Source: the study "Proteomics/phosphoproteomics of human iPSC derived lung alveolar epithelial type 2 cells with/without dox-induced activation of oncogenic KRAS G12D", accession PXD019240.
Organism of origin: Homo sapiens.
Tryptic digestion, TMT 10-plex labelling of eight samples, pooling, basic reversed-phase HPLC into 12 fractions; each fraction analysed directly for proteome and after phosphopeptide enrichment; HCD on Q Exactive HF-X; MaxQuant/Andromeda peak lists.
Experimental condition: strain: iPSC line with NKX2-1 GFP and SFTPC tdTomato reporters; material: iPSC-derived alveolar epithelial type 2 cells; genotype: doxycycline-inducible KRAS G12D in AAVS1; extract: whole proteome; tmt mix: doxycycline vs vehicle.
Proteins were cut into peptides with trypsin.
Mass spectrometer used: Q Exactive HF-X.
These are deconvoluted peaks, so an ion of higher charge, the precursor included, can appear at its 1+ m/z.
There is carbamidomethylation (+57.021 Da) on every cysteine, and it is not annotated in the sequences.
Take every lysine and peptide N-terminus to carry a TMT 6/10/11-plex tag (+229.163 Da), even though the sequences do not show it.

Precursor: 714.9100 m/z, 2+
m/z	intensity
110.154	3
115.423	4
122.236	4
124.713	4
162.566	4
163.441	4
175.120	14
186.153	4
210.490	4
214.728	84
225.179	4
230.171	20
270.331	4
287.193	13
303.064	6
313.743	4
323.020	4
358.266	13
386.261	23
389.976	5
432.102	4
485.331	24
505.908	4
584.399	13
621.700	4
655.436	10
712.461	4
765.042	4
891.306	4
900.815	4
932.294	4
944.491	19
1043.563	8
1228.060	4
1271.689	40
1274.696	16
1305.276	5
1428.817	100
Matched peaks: y1 +R at 175.120 | y10 at 944.491 | y11 +V at 1043.563 | b1 +G at 287.193 | b2 +V at 386.261 | b3 +V at 485.331 | b4 +V at 584.399 | b5 +A at 655.436 | b6 +G at 712.461 | a2 at 358.266 | prec at 1428.817 | tag ion at 230.171
Best match: GVVVAGQSQAGAR (confident, 99%)
Error: +0.5 ppm; Backbone bonds with an ion: 7 of 12; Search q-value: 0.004